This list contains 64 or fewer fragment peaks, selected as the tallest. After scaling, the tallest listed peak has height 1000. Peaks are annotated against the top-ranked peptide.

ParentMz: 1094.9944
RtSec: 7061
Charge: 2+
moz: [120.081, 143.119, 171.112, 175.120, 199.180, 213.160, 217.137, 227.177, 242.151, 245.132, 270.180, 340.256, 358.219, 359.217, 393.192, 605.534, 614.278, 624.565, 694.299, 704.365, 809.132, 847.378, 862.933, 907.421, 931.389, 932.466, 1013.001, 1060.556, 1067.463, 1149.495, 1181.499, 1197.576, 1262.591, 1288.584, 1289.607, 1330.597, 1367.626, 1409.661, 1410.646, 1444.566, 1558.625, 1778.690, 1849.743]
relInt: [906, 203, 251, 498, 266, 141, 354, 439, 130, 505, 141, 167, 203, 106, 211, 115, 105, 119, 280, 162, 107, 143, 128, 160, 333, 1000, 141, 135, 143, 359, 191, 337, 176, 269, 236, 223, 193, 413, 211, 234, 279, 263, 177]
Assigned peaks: 120.081 [F immonium], 175.120 [y1], 227.177 [b2], 694.299 [y5], 1558.625 [y12], 199.180 [a2], 1778.690 [y14], 393.192 [y3], 1181.499 [y9], 1849.743 [y15], 340.256 [b3], 907.421 [y7], 1067.463 [y8], 242.151 [internal LAG]
Matches:
1. LLLAGYDDFNC(+57.02)NVWDSMR (confidence 99%)
Monoisotopic mass: 2187.9718 Da | Share of listed intensity explained: 37% | Bonds covered: 10 of 17 | Residues the ladder does not order: G5-Y6, D7-F9, N12-V13, W14-D15, S16-M17

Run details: Peptides were generated by digestion with trypsin. The mass spectrometer used for acquisition was Q Exactive HF.